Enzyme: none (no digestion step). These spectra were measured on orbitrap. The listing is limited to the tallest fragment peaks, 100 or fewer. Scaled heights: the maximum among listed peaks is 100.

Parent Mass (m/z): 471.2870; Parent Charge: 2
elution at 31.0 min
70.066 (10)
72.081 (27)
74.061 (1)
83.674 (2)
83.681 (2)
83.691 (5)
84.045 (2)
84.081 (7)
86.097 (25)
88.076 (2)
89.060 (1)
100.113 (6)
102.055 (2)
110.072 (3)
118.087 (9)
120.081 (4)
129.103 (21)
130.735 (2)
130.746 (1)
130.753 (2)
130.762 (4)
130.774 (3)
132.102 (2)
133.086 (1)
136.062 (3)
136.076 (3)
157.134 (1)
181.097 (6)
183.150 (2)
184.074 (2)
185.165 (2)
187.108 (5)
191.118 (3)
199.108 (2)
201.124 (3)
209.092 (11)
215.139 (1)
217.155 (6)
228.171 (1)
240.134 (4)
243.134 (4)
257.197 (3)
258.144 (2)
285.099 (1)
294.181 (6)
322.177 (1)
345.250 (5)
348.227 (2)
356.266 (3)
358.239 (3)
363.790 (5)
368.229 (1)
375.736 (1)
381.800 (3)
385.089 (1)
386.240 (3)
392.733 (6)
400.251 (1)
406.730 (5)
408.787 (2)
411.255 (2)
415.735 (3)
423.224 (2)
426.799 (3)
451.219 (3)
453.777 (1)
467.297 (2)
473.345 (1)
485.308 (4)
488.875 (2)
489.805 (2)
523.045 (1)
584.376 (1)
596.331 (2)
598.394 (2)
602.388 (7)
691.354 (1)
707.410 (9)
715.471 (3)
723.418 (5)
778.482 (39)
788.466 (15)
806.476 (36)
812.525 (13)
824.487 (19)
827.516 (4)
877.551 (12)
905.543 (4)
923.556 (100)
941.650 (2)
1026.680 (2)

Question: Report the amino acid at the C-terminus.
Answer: Residue: valine (V).

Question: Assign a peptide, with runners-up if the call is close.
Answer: EPIEKKVV, 99%

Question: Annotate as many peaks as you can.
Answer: 70.07 is imm P, 72.08 is imm V, 84.05 is imm E-H2O, 84.08 is imm K-NH3, 86.10 is imm L/I, 102.06 is a1, 118.09 is y1, 199.11 is a2, 209.09 is b2-H2O, 217.16 is y2, 322.18 is b3-H2O, 345.25 is y3, 356.27 is internal-KKV, 358.24 is y6(2+), 368.23 is internal-EKK-H2O, 386.24 is internal-EKK, 451.22 is b4-H2O, 473.35 is y4, 485.31 is internal-EKKV, 584.38 is y5-H2O, 602.39 is y5, 707.41 is b6-H2O, 715.47 is y6, 806.48 is b7-H2O, 812.53 is y7, 824.49 is b7

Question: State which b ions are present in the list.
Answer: b7.